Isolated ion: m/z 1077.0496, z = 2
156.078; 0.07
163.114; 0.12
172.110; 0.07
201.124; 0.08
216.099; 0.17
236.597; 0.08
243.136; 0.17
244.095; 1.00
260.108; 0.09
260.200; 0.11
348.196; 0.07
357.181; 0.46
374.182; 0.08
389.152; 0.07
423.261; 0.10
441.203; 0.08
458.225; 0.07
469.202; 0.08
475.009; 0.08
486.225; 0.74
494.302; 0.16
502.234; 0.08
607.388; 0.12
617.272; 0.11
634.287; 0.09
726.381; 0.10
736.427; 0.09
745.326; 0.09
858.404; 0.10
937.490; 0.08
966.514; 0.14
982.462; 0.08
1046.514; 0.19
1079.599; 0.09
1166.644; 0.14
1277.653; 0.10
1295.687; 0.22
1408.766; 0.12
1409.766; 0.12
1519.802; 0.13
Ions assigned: y2+ = 260.200; y3+ = 423.261; y4+ = 494.302; y5+ = 607.388; y6+ = 736.427; y8+ = 966.514; y9+ = 1079.599; y10+ = 1166.644; y11+ = 1295.687; y12+ = 1408.766; b2+ = 244.095; b3+ = 357.181; b4+ = 486.225; b5+ = 617.272; b6+ = 745.326; b7+ = 858.404; y13-NH3+ = 1519.802; a2+ = 216.099; int. SL = 201.124; int. LE = 243.136; int. MQ = 260.108; int. LAY = 348.196; int. EMQ = 389.152; int. LEMQ = 502.234; y12+ isotope = 1409.766
Likeliest peptide: [+57.0215]-ADLEMQIESLTEELAYLK [75%]
Neutral mass: 2152.085 Da

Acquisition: Source species: Homo sapiens. Conditions of this sample: material: epidermal skin (pooled from donors); extract: ProteaseMAX surfactant; time: 16 h trypsin digestion; digestion temperature: 37 °C. Peptides were produced with trypsin as the protease. These spectra were measured on Q Exactive.